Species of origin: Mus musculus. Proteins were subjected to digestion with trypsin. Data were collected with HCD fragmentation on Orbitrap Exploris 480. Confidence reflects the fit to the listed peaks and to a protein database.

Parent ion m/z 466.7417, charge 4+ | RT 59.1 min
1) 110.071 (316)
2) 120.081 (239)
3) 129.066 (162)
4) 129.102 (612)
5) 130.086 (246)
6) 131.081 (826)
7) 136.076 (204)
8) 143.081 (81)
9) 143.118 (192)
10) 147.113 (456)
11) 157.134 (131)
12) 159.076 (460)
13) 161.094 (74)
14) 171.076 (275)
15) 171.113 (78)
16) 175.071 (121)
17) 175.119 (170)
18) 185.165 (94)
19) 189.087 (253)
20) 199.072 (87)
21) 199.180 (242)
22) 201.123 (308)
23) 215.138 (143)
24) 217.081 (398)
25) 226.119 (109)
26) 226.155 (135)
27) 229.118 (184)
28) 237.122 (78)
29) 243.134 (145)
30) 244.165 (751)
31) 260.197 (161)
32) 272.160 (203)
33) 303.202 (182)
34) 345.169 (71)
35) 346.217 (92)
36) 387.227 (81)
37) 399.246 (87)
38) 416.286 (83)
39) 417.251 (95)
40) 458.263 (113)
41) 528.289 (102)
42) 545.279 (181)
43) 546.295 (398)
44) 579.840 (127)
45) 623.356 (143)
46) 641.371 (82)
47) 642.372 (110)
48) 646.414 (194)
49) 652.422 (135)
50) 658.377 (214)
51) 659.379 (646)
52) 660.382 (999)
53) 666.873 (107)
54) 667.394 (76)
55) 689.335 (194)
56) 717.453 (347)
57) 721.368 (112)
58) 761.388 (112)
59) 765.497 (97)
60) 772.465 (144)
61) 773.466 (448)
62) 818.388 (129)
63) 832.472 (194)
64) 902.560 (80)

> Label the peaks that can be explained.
{"147.113": "y1 +K", "303.202": "y3 +GV", "416.286": "y4 +I", "765.497": "y7 +IHV", "902.560": "y8 +H", "579.840": "y11^2+ +GQA", "623.356": "y12^2+ +S", "666.873": "y13^2+ +S", "229.118": "b2 +VE", "129.102": "y1-18", "130.086": "y1-17", "201.123": "a2", "110.071": "imm. H"}

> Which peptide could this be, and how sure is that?
VEDSTSSGQAHIHVIGVK (99%)

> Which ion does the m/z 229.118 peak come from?
m/z 229.118 is labelled b2, which refers to the first 2 residues (VE), charge 1+.

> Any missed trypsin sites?
No.